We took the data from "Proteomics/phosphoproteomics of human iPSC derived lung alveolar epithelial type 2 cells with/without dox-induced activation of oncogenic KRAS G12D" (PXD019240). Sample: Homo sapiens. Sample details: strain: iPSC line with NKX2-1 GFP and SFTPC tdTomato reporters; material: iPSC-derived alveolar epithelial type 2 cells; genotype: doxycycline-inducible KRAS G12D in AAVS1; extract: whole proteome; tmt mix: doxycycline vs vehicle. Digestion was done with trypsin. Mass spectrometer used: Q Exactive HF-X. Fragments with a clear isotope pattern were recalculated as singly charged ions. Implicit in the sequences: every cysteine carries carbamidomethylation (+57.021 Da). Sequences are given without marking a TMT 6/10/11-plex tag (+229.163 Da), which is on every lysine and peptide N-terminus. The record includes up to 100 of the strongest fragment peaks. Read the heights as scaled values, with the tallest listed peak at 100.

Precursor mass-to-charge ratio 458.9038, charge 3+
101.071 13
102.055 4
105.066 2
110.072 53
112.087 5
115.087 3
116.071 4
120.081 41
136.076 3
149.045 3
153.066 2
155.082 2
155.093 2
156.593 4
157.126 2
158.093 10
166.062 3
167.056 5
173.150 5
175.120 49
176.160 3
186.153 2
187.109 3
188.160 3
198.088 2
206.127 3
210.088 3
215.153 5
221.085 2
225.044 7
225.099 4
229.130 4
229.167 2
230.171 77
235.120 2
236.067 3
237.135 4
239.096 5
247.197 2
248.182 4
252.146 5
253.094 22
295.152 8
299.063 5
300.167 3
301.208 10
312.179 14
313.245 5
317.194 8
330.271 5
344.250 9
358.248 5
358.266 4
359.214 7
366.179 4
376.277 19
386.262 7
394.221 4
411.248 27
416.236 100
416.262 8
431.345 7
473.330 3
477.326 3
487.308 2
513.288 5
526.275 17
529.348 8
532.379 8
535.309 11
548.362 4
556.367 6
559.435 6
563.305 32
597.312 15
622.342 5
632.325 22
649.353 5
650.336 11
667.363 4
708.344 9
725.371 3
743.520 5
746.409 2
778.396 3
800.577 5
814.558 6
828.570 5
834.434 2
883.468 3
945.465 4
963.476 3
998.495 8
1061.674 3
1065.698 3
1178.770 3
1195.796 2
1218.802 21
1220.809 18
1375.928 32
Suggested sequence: ADFSQADVHR [almost certain, 99%]
Chemical formula: C56[13C]4H92N17[15N]O19
Cleavages seen: 9 of 9
Source protein: Transcription factor RelB (RELB, Q01201)
Neutral mass: 1373.690 Da
Order not shown by the fragments: none
Fragment ions: y1 175.120 | y2 312.179 | y2++ 156.593 | y3 411.248 | y3++ 206.127 | y4 526.275 | y5 597.312 | y6 725.371 | b1 301.208 | b2 416.236 | b3 563.305 | b4 650.336 | b5 778.396 | y1-NH3 158.093 | y2-NH3 295.152 | y3-NH3 394.221 | y6-NH3 708.344 | b4-H2O 632.325 | a3 535.309 | a4 622.342 | int VH 237.135 | immonium Q 101.071 | immonium H 110.072 | immonium R-NH3 112.087 | immonium F 120.081 | intact tag 230.171